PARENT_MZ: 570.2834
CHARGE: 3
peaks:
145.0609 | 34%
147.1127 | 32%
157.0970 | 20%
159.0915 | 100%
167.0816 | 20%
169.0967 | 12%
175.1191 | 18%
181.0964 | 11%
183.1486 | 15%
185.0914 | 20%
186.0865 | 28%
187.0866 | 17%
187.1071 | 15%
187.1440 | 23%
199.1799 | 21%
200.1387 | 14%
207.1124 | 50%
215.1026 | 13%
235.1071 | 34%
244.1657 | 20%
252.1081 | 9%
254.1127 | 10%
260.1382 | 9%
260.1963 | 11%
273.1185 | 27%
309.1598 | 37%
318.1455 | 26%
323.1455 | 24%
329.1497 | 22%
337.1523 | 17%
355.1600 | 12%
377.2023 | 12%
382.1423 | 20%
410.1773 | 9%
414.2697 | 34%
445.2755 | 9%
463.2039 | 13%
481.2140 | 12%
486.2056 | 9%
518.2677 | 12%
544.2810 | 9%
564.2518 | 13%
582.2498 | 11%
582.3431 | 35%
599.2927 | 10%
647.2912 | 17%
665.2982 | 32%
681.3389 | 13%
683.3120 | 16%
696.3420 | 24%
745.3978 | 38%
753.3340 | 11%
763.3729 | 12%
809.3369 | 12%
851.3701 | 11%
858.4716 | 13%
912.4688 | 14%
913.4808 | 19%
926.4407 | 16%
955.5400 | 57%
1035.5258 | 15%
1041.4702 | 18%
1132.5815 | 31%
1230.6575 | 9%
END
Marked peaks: 147.1127: y1, 260.1963: y2, 445.2755: y4, 745.3978: y6, 955.5400: y8, 1230.6575: y11, 235.1071: b2, 382.1423: b3, 318.1455: b3-CH4SO, 207.1124: a2, 323.1455: internal-HNA, 486.2056: internal-YHNA, 696.3420: internal-PLYHNA
Match: YAM(ox)PSSTPLYHNAIK, high, 99%
Elemental formula: C77H117N19O23S
Error: -0.4 ppm
Bonds covered: 8 of 14
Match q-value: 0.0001
From protein: B-cell CLL/lymphoma 9-like protein (BCL9L, Q86UU0)
Residues: 1094-1108
Species: Homo sapiens
Order not fixed by the main ion series: Y1-A2, S5-T7, P8-L9, Y10-H11, N12-A13

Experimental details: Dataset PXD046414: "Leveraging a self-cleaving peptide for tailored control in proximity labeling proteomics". The sample derives from Homo sapiens. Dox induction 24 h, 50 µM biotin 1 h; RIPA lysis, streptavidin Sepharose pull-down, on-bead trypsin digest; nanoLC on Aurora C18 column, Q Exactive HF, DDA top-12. enzyme=trypsin. Instrument = Q Exactive HF. The peak lists were processed by MaxQuant, which moves fragments of known charge to their 1+ m/z.